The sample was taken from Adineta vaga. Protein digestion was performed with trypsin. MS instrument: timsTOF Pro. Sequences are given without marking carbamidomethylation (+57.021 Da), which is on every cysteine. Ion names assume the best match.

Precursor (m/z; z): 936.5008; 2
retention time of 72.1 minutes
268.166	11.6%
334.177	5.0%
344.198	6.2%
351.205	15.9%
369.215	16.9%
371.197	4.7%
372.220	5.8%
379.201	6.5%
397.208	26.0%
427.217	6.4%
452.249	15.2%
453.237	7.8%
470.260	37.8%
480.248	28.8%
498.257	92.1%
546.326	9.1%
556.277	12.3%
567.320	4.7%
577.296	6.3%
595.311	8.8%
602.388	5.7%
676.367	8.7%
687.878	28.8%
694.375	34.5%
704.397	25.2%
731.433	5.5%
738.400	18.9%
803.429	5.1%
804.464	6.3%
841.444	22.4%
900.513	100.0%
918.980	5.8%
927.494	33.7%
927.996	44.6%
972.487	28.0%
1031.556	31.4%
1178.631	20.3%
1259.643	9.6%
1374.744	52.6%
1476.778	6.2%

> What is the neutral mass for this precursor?
In daltons, 1870.987, from (m/z − 1.00728) × 2.

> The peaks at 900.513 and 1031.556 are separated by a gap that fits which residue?
The residue matching the gap of 131.043 is methionine (M), residue mass 131.040.

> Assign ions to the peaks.
546.326: y5, 704.397: y7 +GT, 900.513: y9 +PV, 1031.556: y10 +M, 1178.631: y11 +F, 1374.744: y13 +PV, 687.878: y13^2, 738.400: y14^2 +T, 268.166: b3 +GPI, 397.208: b4 +E, 498.257: b5 +T, 595.311: b6 +P, 694.375: b7 +V, 841.444: b8 +F, 972.487: b9 +M, 379.201: b4-H2O, 480.248: b5-H2O, 577.296: b6-H2O, 676.367: b7-H2O, 369.215: a4, 470.260: a5, 927.494: precursor-H2O^2, 927.996: precursor-NH3^2, 344.198: internal PVF, 427.217: internal ETPV

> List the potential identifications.
#1 GPIETPVFMPVGTQGTLK, almost certain

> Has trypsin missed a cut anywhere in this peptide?
Missed cleavages: none.

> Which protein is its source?
tRNA-queuosine alpha-mannosyltransferase (XAT740_LOCUS19318, A0A814QH35, Adineta ricciae), residues 389 to 406; it is shared, with other genes numbering 2.

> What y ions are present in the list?
y5, y7, y9, y10, y11, y13 and y14.